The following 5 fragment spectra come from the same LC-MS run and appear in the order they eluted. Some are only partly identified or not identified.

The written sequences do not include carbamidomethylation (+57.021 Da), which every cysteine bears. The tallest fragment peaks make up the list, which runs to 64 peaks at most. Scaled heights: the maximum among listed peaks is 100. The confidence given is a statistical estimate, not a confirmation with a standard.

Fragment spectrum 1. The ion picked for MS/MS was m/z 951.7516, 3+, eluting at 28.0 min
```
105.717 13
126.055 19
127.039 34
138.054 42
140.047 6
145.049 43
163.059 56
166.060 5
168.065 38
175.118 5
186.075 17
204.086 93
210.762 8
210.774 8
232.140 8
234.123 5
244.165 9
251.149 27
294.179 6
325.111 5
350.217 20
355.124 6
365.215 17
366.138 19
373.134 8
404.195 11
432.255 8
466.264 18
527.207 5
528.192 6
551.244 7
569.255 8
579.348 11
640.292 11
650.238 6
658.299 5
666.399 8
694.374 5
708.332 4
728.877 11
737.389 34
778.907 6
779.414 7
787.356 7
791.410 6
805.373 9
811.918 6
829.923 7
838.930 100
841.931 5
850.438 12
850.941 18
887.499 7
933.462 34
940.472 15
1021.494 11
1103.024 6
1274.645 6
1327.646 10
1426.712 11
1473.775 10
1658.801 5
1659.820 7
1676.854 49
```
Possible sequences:
#1 LHVFSN(+1378.48)TSGVTVGR with an M+1 precursor - 0.90
Peak labels: {"138.05": "oxonium HexNAc fragment", "168.07": "oxonium HexNAc-2H2O", "175.12": "y1", "186.08": "oxonium HexNAc-H2O", "204.09": "oxonium HexNAc", "232.14": "y2", "251.15": "b2", "350.22": "b3", "366.14": "oxonium HexHexNAc", "432.26": "y4", "528.19": "oxonium Hex2HexNAc", "737.39": "Y0(2+)", "838.93": "Y1(2+)", "940.47": "Y2(2+)", "1021.49": "Y3(2+)", "1473.78": "Y0", "1676.85": "Y1"}

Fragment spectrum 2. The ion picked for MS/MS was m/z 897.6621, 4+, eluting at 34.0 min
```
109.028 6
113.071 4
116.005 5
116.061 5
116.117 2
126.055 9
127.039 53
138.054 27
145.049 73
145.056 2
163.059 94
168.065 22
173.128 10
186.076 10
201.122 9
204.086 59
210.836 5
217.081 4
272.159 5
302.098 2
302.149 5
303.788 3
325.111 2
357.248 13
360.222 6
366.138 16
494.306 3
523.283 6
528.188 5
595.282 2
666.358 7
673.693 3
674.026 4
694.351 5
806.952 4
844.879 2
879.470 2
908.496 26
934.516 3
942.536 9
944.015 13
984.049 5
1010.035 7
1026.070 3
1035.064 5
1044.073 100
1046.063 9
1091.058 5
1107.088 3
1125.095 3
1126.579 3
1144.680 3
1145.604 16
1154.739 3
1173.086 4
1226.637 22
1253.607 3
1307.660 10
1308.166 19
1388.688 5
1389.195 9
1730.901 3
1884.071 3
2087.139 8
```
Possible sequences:
#1 SIAPGTNVSHSIILHPLK carrying about 1703 Da of N-glycan of unsettled composition, taking the precursor as the M+1 isotope peak - 0.90
Peak labels: {"138.05": "oxonium HexNAc fragment", "168.07": "oxonium HexNAc-2H2O", "173.13": "a2", "186.08": "oxonium HexNAc-H2O", "201.12": "b2", "204.09": "oxonium HexNAc", "272.16": "b3", "357.25": "y3", "366.14": "oxonium HexHexNAc", "494.31": "y4", "528.19": "oxonium Hex2HexNAc", "806.95": "y15(2+)", "942.54": "Y0(2+)", "1044.07": "Y1(2+)", "1144.68": "y10", "1145.60": "Y2(2+)", "1226.64": "Y3(2+)", "1307.66": "Y4(2+)", "1308.17": "Y4(2+) iso1", "1388.69": "Y5(2+)", "1389.20": "Y5(2+) iso1", "1884.07": "Y0", "2087.14": "Y1"}

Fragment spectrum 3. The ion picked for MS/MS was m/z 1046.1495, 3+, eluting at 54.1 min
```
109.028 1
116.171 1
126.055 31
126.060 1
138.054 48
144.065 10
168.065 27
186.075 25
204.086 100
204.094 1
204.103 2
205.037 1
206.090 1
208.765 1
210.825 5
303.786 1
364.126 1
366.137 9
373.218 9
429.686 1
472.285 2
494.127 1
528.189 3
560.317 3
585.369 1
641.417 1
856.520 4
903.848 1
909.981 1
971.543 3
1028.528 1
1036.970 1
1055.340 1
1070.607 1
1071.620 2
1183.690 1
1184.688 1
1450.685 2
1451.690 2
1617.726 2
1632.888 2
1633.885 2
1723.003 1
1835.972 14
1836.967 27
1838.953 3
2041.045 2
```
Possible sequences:
#1 YNATLVDGTLLVPTR plus an N-glycan near 1502 Da; its composition is open, taking the precursor as the M+2 isotope peak - 0.90
Peak labels: {"138.05": "oxonium HexNAc fragment", "144.07": "oxonium HexNAc fragment", "168.07": "oxonium HexNAc-2H2O", "186.08": "oxonium HexNAc-H2O", "204.09": "oxonium HexNAc", "366.14": "oxonium HexHexNAc", "373.22": "y3", "472.29": "y4", "528.19": "oxonium Hex2HexNAc", "585.37": "y5", "856.52": "y8", "971.54": "y9", "1070.61": "y10", "1183.69": "y11", "1184.69": "y11 iso1", "1632.89": "Y0", "1633.89": "Y0 iso1", "1835.97": "Y1", "1836.97": "Y1 iso1"}

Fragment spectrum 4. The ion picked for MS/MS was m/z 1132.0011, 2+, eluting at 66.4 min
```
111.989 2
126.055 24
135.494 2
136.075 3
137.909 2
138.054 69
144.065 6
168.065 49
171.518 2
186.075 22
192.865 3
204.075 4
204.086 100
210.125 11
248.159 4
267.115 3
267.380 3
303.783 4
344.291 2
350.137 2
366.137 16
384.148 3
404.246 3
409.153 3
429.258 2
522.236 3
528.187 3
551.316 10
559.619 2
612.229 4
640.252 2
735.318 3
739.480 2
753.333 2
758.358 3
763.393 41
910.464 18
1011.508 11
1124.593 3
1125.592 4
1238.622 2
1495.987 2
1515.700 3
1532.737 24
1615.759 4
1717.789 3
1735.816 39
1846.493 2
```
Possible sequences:
#1 YMN(+730.26)LTFPDFGVTK - 0.90
Precursor mass error: -6.6 ppm
Peak labels: {"136.08": "Imm-Y", "138.05": "oxonium HexNAc fragment", "144.07": "oxonium HexNAc fragment", "168.07": "oxonium HexNAc-2H2O", "186.08": "oxonium HexNAc-H2O", "204.09": "oxonium HexNAc", "248.16": "y2", "267.12": "a2", "366.14": "oxonium HexHexNAc", "404.25": "y4", "409.15": "b3", "522.24": "b4", "528.19": "oxonium Hex2HexNAc", "551.32": "y5", "763.39": "y7", "910.46": "y8", "1011.51": "y9", "1124.59": "y10", "1125.59": "y10 iso1", "1532.74": "Y0", "1735.82": "Y1"}

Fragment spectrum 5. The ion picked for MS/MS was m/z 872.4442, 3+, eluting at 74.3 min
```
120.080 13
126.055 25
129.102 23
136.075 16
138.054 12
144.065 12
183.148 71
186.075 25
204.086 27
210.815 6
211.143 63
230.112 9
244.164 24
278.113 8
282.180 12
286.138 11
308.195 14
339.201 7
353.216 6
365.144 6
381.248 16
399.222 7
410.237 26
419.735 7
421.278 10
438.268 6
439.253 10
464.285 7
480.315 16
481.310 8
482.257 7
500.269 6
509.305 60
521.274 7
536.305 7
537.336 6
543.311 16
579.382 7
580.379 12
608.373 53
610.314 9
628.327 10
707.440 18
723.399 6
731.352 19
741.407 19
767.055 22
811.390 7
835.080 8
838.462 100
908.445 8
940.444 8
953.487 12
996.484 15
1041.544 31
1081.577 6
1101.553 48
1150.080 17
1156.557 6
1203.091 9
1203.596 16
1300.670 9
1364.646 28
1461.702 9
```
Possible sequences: no reliable match

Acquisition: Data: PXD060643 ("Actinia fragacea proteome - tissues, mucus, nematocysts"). Species: Actinia fragacea. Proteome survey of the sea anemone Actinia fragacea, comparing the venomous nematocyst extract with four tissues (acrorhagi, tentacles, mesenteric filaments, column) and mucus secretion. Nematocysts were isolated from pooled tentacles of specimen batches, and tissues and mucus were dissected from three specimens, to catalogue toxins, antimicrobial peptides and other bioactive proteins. The sample: extract: SDT buffer protein extract, trypsin digest. Digestion of the proteins employed trypsin. Data were collected with HCD fragmentation on Q Exactive HF.